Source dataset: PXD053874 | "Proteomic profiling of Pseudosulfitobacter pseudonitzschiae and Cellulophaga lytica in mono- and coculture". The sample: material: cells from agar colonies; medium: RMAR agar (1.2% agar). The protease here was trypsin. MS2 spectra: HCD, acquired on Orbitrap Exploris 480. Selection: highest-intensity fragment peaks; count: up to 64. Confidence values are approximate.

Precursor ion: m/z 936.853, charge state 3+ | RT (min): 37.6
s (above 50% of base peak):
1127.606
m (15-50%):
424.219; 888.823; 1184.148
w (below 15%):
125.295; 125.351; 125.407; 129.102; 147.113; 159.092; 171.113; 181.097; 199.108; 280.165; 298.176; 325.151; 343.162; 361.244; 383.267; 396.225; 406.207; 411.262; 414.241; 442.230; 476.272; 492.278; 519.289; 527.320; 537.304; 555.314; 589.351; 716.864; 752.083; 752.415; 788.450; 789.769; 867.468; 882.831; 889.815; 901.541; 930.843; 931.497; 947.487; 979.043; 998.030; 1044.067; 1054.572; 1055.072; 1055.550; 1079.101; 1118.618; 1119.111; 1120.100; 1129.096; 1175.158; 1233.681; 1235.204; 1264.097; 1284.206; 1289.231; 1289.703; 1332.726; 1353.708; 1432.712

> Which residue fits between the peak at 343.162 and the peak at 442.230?
Spacing 99.068 -> valine (V), residue mass 99.068.

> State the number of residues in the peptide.
26 residues long.

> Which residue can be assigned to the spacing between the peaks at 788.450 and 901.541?
Between the peaks lies a gap of 113.091, matching leucine or isoleucine (L/I), for which the residue mass is 113.084.

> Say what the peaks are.
147.113 y(1) +K | 361.244 y(3) +TL | 476.272 y(4) +D | 589.351 y(5) +I | 788.450 y(7) +AQ | 901.541 y(8) +L | 979.043 y(17)^2+ | 1079.101 y(19)^2+ +AE | 1127.606 y(20)^2+ +P | 1184.148 y(21)^2+ +L | 1233.681 y(22)^2+ +V | 1284.206 y(23)^2+ +T | 1332.726 y(24)^2+ +P | 343.162 b(4) | 442.230 b(5) +V | 555.314 b(6) +L | 129.102 y(1)-H2O | 1118.618 y(20)-H2O^2+ | 1119.111 y(20)-NH3^2+ | 1175.158 y(21)-H2O^2+ | 325.151 b(4)-H2O | 424.219 b(5)-H2O | 537.304 b(6)-H2O | 752.415 b(15)-H2O^2+ | 527.320 a(6) | 930.843 prec-H2O^3+ | 171.113 internal PT-CO | 181.097 internal PT-H2O | 199.108 internal PT | 280.165 internal PTV-H2O | 298.176 internal PTV | 411.262 internal PTVL

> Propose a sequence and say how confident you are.
GSPTVLPAEVIRATEEEKLAQIDTLK
Reliability: confident
Other possibilities: none in contention

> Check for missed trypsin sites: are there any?
Missed after R12 and K18; count 2.